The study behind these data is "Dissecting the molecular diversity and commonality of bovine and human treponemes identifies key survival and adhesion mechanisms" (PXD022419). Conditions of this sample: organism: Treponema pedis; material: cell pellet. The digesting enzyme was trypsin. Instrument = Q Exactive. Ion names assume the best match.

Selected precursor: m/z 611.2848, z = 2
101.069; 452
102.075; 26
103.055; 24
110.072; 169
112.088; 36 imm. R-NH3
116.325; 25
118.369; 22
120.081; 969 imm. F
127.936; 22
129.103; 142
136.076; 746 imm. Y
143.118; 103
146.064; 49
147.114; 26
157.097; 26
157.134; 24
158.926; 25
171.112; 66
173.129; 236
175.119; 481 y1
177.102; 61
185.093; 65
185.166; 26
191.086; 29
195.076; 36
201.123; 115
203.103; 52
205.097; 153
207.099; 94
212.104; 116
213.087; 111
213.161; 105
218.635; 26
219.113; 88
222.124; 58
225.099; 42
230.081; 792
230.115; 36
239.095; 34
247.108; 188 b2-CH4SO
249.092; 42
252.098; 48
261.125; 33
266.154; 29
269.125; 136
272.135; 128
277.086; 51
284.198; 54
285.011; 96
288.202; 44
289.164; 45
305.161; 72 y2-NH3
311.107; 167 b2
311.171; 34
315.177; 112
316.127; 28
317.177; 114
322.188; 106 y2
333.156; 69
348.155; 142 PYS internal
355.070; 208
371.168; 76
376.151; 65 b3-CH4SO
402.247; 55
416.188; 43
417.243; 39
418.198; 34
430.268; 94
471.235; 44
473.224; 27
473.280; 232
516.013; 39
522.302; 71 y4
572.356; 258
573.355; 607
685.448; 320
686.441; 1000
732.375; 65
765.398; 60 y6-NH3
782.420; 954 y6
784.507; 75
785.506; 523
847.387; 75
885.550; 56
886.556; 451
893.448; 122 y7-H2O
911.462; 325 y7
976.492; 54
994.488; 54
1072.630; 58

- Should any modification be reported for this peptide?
  Yes, the peptide is modified: oxidation on M2.

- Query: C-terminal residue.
  Arginine, R.

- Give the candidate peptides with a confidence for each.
  YM[Oxidation]EPYSIFR, near certain, 99%

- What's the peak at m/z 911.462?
  m/z 911.462 is assigned as y7, that is, the last 7 residues (EPYSIFR), charge 1+.

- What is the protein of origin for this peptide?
  Lipoprotein signal peptidase (lspA, S5ZWK0, Treponema pedis), residues 31 to 39.